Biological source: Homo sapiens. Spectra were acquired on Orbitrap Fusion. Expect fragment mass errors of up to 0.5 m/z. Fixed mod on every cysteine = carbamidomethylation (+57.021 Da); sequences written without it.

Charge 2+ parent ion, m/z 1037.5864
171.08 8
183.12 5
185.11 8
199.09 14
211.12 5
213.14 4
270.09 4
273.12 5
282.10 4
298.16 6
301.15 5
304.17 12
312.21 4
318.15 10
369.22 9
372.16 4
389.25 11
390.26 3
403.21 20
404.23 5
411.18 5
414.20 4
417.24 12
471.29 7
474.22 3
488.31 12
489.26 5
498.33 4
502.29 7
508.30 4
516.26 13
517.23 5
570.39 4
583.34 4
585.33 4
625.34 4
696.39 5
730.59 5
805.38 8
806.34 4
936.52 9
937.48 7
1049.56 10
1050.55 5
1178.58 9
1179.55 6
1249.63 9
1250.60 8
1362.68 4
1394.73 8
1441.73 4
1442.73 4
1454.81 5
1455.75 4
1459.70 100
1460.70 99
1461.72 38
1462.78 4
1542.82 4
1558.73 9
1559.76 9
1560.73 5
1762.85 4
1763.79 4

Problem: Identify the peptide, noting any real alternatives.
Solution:
#1 VVIGFVPLAEIMGYSTVLR[Label:13C(6)15N(4)] (99%)

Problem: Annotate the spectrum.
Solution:
  171.08 a2
  185.11 y1
  199.09 b2
  298.16 y2
  312.21 b3
  369.22 b4
  488.31 a5
  516.26 b5
  517.23 b5 iso1
  585.33 y5
  625.34 y11^2
  805.38 y7
  806.34 y7 iso1
  936.52 y8
  937.48 y8 iso1
  1049.56 y9
  1050.55 y9 iso1
  1178.58 y10
  1179.55 y10 iso1
  1249.63 y11
  1250.60 y11 iso1
  1362.68 y12
  1441.73 y13-18
  1459.70 y13
  1460.70 y13 iso1
  1558.73 y14
  1559.76 y14 iso1
  1762.85 y16
  1763.79 y16 iso1

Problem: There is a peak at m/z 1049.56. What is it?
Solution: m/z 1049.56: y9, the last 9 residues (IMGYSTVLR), charge 1+.

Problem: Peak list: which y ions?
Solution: y1, y2, y5, y7, y8, y9, y10, y11, y12, y13, y14 and y16.

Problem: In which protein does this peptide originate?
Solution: Ribosome-releasing factor 2, mitochondrial (GFM2, Q969S9), residues 726 to 744.

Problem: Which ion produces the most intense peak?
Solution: That's y13 at m/z 1459.70, in other words the last 13 residues (PLAEIMGYSTVLR), charge 1+.